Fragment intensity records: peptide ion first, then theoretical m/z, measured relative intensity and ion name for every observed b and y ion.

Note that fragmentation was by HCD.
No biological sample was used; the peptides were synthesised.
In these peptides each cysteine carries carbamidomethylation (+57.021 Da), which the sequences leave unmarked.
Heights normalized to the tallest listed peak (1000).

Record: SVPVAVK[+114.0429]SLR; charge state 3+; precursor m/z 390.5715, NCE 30
175.1190: 120 [y1]
187.1077: 240 [b2]
288.2030: 60 [y2]
309.1901: 10 [y4²⁺]
358.7243: 20 [y5²⁺]
375.2350: 300 [y3]
394.2429: 40 [y6²⁺]
443.7771: 30 [y7²⁺]
492.3035: 250 [y8²⁺]
617.3729: 240 [y4]
716.4413: 210 [y5]
787.4785: 1000 [y6]
886.5469: 270 [y7]

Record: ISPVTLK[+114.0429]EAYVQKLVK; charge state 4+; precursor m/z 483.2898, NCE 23
147.1128: 10 [y1]
201.1234: 170 [b2]
440.5942: 20 [y10³⁺]
474.7975: 30 [y8²⁺]
478.2889: 20 [y11³⁺]
511.9715: 30 [y12³⁺]
539.3188: 70 [y9²⁺]
544.9943: 20 [y13³⁺]
577.3452: 1000 [y14³⁺]
606.3559: 270 [y15³⁺]
615.4188: 10 [y5]
660.3877: 40 [y10²⁺]
714.4872: 10 [y6]
716.9297: 20 [y11²⁺]
767.4536: 80 [y12²⁺]
816.9878: 20 [y13²⁺]
877.5505: 10 [y7]

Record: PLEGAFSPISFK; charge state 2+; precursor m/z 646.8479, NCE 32
147.1128: 90 [y1]
211.1441: 660 [b2]
294.1812: 100 [y2]
340.1867: 240 [b3]
381.2133: 250 [y3]
397.2082: 80 [b4]
468.2453: 80 [b5]
494.2973: 20 [y4]
591.3501: 530 [y5]
615.3137: 40 [b6]
678.3821: 280 [y6]
702.3457: 100 [b7]
799.3985: 10 [b8]
825.4505: 310 [y7]
896.4876: 120 [y8]
912.4825: 20 [b9]
953.5091: 640 [y9]
999.5146: 20 [b10]
1082.5516: 1000 [y10]
1195.6357: 340 [y11]

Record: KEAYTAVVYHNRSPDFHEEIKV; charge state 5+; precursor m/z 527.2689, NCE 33
118.0863: 819 [y1]
246.1812: 954 [y2]
258.1448: 318 [b2]
297.1501: 91 [b5²⁺]
329.1819: 454 [b3]
359.2653: 273 [y3]
377.7083: 182 [y6²⁺]
451.2425: 546 [y7²⁺]
478.2492: 91 [b12³⁺]
488.3079: 91 [y4]
492.2453: 637 [b4]
513.2687: 91 [b9²⁺]
536.6024: 546 [y13³⁺]
577.9531: 91 [b15³⁺]
590.9568: 909 [y14³⁺]
593.2930: 546 [b5]
617.3505: 227 [y5]
623.9796: 728 [y15³⁺]
657.0024: 227 [y16³⁺]
664.3301: 1000 [b6]
678.8489: 45 [y11²⁺]
680.6815: 136 [y17³⁺]
714.3640: 45 [y18³⁺]
735.8704: 182 [y12²⁺]
754.4094: 45 [y6]
804.3999: 273 [y13²⁺]
885.9315: 273 [y14²⁺]
935.4658: 91 [y15²⁺]

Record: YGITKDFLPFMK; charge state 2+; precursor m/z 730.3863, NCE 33
147.1128: 310 [y1]
221.0921: 220 [b2]
278.1533: 450 [y2]
334.1761: 130 [b3]
425.2217: 110 [y3]
435.2238: 140 [b4]
469.7527: 10 [b8²⁺]
513.2781: 90 [y8²⁺]
518.2791: 80 [b9²⁺]
522.2745: 1000 [y4]
563.3188: 40 [b5]
563.8019: 190 [y9²⁺]
620.3439: 100 [y10²⁺]
635.3585: 130 [y5]
648.8547: 260 [y11²⁺]
678.3457: 100 [b6]
782.4269: 180 [y6]
825.4141: 100 [b7]
897.4539: 460 [y7]
938.4982: 390 [b8]
1025.5488: 280 [y8]
1035.5509: 30 [b9]
1126.5966: 380 [y9]
1182.6194: 150 [b10]
1239.6805: 20 [y10]
1296.7020: 30 [y11]
1313.6599: 50 [b11]

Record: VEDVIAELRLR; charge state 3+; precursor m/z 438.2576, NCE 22
229.1183: 140 [b2]
279.1977: 20 [y4²⁺]
344.1452: 30 [b3]
379.2376: 30 [y6²⁺]
435.7796: 100 [y7²⁺]
485.3138: 90 [y8²⁺]
542.8273: 1000 [y9²⁺]
607.3486: 490 [y10²⁺]

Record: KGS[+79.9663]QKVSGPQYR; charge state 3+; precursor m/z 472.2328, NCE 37
175.1190: 120 [y1]
186.1237: 90 [b2]
282.1505: 160 [y4²⁺]
310.6612: 30 [y5²⁺]
338.1823: 110 [y2]
354.6757: 10 [b6²⁺]
466.2408: 150 [y3]
467.7589: 20 [y8²⁺]
481.1806: 20 [b4]
563.2936: 260 [y4]
609.2756: 60 [b5]
620.3151: 370 [y5]
707.3471: 1000 [y6]
708.3440: 340 [b6]
806.4155: 280 [y7]
934.5105: 40 [y8]

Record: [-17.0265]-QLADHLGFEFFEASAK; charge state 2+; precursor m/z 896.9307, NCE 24
147.1128: 140 [y1]
218.1499: 130 [y2]
305.1819: 230 [y3]
376.2191: 250 [y4]
505.2617: 130 [y5]
548.2463: 780 [b5]
644.8035: 40 [b11²⁺]
652.3301: 110 [y6]
661.3304: 840 [b6]
691.8406: 390 [y12²⁺]
709.3248: 30 [b12²⁺]
718.3519: 190 [b7]
744.8433: 60 [b13²⁺]
749.3541: 90 [y13²⁺]
784.8726: 70 [y14²⁺]
799.3985: 140 [y7]
865.4203: 170 [b8]
928.4411: 180 [y8]
994.4629: 180 [b9]
1075.5095: 130 [y9]
1132.5310: 1000 [y10]
1141.5312: 180 [b10]
1245.6150: 330 [y11]
1288.5997: 80 [b11]
1417.6423: 100 [b12]
1488.6794: 80 [b13]
1575.7114: 50 [b14]

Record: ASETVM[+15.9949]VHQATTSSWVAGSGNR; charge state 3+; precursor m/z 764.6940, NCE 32
159.0764: 70 [b2]
175.1190: 70 [y1]
346.1833: 40 [y3]
389.1667: 30 [b4]
433.2154: 110 [y4]
490.2368: 510 [y5]
561.2739: 1000 [y6]
660.3423: 520 [y7]
779.8715: 70 [y15²⁺]
829.4057: 30 [y16²⁺]
846.4217: 210 [y8]
902.9234: 60 [y17²⁺]
933.4537: 150 [y9]
952.4576: 30 [y18²⁺]
1002.9814: 100 [y19²⁺]
1020.4857: 100 [y10]
1067.5027: 30 [y20²⁺]
1070.4935: 80 [b10]
1121.5334: 40 [y11]
1222.5811: 60 [y12]
1293.6182: 30 [y13]
1421.6768: 30 [y14]

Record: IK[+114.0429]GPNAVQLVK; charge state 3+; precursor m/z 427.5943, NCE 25
147.1128: 200 [y1]
244.1656: 30 [y4²⁺]
246.1812: 160 [y2]
255.6554: 20 [b4²⁺]
293.6998: 100 [y5²⁺]
312.6768: 100 [b5²⁺]
329.2183: 20 [y6²⁺]
348.1954: 130 [b6²⁺]
356.2292: 90 [b2]
359.2653: 200 [y3]
397.7296: 30 [b7²⁺]
413.2507: 90 [b3]
434.7662: 30 [y8²⁺]
461.7589: 40 [b8²⁺]
463.2769: 40 [y9²⁺]
487.3239: 1000 [y4]
510.3035: 60 [b4]
518.3009: 10 [b9²⁺]
586.3923: 520 [y5]
624.3464: 320 [b5]
657.4294: 280 [y6]
695.3835: 740 [b6]
771.4723: 70 [y7]
794.4519: 60 [b7]
868.5251: 20 [y8]
922.5105: 30 [b8]
925.5466: 70 [y9]

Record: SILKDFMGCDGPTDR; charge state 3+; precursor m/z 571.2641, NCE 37
175.1190: 320 [y1]
201.1234: 190 [b2]
244.6268: 90 [y4²⁺]
290.1459: 50 [y2]
314.2074: 30 [b3]
391.1936: 170 [y3]
488.2463: 320 [y4]
545.2678: 1000 [y5]
557.3293: 60 [b5]
660.2947: 360 [y6]
661.2994: 90 [b12²⁺]
699.7925: 40 [y12²⁺]
704.3978: 140 [b6]
820.3254: 90 [y7]
835.4382: 10 [b7]
877.3469: 270 [y8]
892.4597: 30 [b8]
1008.3873: 90 [y9]
1155.4558: 60 [y10]
1270.4827: 100 [y11]

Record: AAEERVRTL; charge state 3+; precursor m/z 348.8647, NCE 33
132.1019: 102 [y1]
143.0815: 102 [b2]
233.1496: 92 [y2]
322.7137: 143 [y5²⁺]
387.2350: 500 [y6²⁺]
389.2507: 153 [y3]
451.7563: 439 [y7²⁺]
487.2749: 1000 [y8²⁺]
488.3191: 143 [y4]

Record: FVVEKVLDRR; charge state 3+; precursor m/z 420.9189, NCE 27
166.1137: 20 [y2²⁺]
175.1190: 20 [y1]
247.1441: 80 [b2]
331.2201: 70 [y2]
393.7509: 70 [y6²⁺]
458.2722: 140 [y7²⁺]
507.8064: 1000 [y8²⁺]
557.3406: 220 [y9²⁺]